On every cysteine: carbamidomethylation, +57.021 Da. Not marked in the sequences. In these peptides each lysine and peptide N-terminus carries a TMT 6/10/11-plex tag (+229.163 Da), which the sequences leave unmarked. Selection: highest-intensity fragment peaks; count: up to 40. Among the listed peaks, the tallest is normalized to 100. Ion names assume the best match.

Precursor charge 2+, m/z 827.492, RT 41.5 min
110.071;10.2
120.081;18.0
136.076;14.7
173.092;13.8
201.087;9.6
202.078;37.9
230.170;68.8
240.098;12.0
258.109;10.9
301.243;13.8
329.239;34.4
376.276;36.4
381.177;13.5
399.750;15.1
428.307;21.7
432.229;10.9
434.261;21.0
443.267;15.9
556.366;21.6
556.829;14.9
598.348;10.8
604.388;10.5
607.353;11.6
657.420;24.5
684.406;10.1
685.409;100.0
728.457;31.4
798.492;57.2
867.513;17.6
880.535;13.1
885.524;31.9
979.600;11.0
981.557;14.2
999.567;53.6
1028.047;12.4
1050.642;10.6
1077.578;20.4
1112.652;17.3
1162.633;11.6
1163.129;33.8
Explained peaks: y1 +K (376.276), imm. F (120.081), imm. Y (136.076), whole tag (230.170)
Peptide: AVVMYFPIQK, probability 55%
Neutral mass: 1652.969 Da

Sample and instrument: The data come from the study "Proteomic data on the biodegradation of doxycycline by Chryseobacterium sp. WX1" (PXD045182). Organism of origin: Chryseobacterium sp. P567. Experimental condition: strain: WX1; material: cells; time: 24 h; medium: doxycycline degradation medium. The peptides come from proteins digested with trypsin. These are HCD spectra acquired on Orbitrap Exploris 480.